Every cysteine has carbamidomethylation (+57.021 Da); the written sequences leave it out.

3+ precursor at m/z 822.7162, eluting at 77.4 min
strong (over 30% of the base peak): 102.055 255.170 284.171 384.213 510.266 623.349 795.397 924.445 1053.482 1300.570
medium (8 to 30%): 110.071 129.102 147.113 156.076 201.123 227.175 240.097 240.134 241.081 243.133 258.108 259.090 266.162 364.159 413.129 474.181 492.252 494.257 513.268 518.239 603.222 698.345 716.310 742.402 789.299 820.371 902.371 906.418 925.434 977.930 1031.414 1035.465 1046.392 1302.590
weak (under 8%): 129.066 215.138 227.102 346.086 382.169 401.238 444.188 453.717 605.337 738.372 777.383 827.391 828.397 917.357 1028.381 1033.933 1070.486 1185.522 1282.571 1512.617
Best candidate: [Formyl]-LLEQWEKDDDIEEGDLPEHK
Conf.: high
Mods: formylation on the N-terminus | Elemental formula: C107H160N26O41 | Calculated monoisotopic mass: 2465.1234 Da | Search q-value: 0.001 | Species: Homo sapiens | Precursor neutral mass: 2465.127 Da
Labelled peaks: 102.055 (imm. E); 110.071 (imm. H); 129.102 (y_1-18); 147.113 (y_1); 215.138 (internal LE-28); 227.102 (internal PE); 227.175 (a_2); 240.097 (internal EQ-18); 241.081 (internal EE-18); 243.133 (internal LE); 255.170 (b_2); 258.108 (internal EQ); 259.090 (internal EE); 266.162 (y_2-18); 284.171 (y_2); 346.086 (internal DDD); 364.159 (internal PEH); 384.213 (b_3); 444.188 (internal EQW); 453.717 (y_8-18(2+)); 474.181 (internal KDDD); 492.252 (y_4-18); 494.257 (b_4-18); 510.266 (y_4); 518.239 (y_9-18(2+)); 605.337 (y_5-18); 623.349 (y_5); 698.345 (b_5); 738.372 (y_6); 777.383 (y_7-18); 795.397 (y_7); 820.371 (y_14(2+)); 827.391 (b_6); 828.397 (b_6 M+1); 924.445 (y_8); 977.930 (y_16(2+)); 1035.465 (y_9-18); 1053.482 (y_9); 1300.570 (b_10)

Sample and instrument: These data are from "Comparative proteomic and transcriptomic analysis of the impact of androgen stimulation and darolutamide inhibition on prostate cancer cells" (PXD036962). Source species: Homo sapiens. The sample: strain: VCaP; material: prostate cancer cell line. Proteins were subjected to digestion with trypsin. Instrument used: Q Exactive Plus. Fragmentation used: HCD.